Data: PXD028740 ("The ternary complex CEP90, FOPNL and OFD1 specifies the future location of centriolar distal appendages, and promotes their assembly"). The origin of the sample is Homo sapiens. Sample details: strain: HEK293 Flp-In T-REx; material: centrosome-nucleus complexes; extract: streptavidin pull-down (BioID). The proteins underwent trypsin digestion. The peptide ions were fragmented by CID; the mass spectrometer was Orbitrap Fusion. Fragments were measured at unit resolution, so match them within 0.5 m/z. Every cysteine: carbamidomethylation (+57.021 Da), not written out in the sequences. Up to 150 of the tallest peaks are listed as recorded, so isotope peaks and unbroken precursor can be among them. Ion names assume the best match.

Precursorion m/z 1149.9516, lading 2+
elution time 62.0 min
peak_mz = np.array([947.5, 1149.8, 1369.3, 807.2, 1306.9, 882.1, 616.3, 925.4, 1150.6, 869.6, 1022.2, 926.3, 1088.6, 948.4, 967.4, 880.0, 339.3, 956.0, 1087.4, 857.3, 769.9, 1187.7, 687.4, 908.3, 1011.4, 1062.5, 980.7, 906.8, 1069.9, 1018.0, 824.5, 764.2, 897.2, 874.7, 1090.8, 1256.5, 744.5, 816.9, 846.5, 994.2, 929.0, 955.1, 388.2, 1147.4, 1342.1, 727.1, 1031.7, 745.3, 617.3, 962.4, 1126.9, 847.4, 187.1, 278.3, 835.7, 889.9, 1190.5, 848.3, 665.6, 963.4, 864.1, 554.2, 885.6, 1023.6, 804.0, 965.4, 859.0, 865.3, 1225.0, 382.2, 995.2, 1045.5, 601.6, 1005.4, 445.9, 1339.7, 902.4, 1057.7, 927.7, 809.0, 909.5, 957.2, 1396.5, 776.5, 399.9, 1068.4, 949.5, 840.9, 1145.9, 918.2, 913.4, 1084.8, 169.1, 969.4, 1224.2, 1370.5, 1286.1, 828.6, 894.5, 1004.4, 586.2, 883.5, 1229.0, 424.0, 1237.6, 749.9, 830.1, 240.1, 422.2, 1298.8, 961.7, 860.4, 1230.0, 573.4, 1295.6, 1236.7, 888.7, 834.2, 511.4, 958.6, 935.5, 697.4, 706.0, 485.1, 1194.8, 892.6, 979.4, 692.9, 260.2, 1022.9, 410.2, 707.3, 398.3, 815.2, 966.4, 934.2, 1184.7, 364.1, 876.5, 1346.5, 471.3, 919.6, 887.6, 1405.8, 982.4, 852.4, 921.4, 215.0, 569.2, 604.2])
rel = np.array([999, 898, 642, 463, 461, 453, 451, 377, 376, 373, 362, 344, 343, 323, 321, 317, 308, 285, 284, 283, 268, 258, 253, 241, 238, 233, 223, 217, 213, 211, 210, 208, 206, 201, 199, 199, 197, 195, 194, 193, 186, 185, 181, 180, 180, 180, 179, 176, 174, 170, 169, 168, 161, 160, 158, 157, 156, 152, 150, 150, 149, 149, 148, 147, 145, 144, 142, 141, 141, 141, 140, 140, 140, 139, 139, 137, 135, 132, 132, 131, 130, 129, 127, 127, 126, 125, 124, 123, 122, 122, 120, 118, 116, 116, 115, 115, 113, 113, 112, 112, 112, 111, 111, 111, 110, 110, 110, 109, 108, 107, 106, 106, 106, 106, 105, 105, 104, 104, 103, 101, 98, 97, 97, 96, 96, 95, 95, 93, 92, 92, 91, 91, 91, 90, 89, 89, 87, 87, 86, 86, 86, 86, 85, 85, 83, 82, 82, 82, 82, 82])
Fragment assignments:
| m/z | ion |
|---|---|
| 278.3 | y3 |
| 616.3 | y7 |
| 687.4 | y8 |
| 1190.5 | y13 |
| 764.2 | b8 |
| 1022.2 | b10 |
| 485.1 | b5-H2O |
| 1004.4 | b10-H2O |
| 1005.4 | b10-NH3 |
| 617.3 | y7 isotope |
Proposed sequence: QDDSGSSSEESDSDGEAPAAVTSA
Reliability: 0.65
Could also be: n/a